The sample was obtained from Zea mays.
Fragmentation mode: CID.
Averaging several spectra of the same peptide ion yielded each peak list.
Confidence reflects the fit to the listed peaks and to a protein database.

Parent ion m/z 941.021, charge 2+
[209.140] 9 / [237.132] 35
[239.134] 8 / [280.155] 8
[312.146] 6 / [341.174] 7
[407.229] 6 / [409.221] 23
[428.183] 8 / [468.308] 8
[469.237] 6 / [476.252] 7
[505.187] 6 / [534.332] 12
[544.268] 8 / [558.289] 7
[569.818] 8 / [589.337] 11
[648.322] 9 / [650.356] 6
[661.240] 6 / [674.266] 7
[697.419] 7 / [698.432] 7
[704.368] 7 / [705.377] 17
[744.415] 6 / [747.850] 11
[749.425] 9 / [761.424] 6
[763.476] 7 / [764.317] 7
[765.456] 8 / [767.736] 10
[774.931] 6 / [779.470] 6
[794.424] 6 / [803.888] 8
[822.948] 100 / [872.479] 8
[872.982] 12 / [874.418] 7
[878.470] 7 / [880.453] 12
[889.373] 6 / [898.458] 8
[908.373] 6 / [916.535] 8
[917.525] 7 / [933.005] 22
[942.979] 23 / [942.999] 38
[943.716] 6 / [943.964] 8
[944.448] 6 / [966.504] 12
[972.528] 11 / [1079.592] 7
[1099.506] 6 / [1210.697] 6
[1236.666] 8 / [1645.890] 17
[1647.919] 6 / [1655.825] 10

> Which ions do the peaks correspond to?
y15++ at 822.948, b2 at 237.132, y3 at 409.221, y16++ 13C at 872.982, b6 at 589.337, a2 at 209.140, b9 at 916.535, y16++ at 872.479, b9 13C at 917.525, y7 at 878.470, b5 at 476.252, b7 at 704.368, y5 at 650.356

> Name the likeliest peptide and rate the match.
1. HVPAALDVLSDILQHPR (prob. 99%)

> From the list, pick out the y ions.
y3, y5, y7, y15 and y16.